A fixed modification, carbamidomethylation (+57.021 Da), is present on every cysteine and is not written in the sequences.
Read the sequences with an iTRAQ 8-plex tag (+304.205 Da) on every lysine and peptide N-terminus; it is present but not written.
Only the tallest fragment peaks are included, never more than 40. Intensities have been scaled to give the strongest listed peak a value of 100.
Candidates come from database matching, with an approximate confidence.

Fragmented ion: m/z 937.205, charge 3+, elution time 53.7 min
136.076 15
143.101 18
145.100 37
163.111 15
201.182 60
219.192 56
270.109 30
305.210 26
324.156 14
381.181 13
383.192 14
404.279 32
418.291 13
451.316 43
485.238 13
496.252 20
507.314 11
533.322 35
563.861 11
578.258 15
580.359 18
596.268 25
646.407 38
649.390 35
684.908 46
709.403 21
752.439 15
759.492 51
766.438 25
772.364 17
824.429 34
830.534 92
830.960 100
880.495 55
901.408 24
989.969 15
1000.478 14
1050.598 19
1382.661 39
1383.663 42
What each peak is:
  451.316 y1
  580.359 y2
  709.403 y3
  824.429 y4
  1050.598 y6
  507.314 b3 2+
  563.861 b4 2+
  649.390 b6 2+
  684.908 b7 2+
  766.438 b8 2+
  830.960 b9 2+
  880.495 b10 2+
  136.076 immonium Y
  305.210 cleaved tag
Plausible peptides:
1) FKELGNAYEVLIDEEK	0.90
Mods: only the fixed ones; Chemical formula: C107[13C]21H205N28[15N]3O38; Calculated monoisotopic mass: 2808.5677 Da; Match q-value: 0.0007; From protein: J domain-containing protein (C7M84_023346, A0A423U424); Position in protein: 136-151; Protein's organism: Penaeus vannamei; Observed mass: 2808.593 Da; Residues the ladder does not order: F1-E3, G5-N6
Likely also present: VEILAPPEGSQPGDLVEFEGYTR, 3+, precursor 936.49. Ions: y4 496.252, b2 533.322, b3 646.407, b4 759.492, y6 772.364, b5 830.534, y7 901.408, y8 1000.478, y12 1382.661

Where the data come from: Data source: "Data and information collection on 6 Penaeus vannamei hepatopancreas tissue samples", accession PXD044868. Biological source: Penaeus vannamei. The sample: material: hepatopancreas; treatment: white spot syndrome virus infection; time: 12 h post infection. The digestion used trypsin. Instrument of acquisition: Q Exactive HF.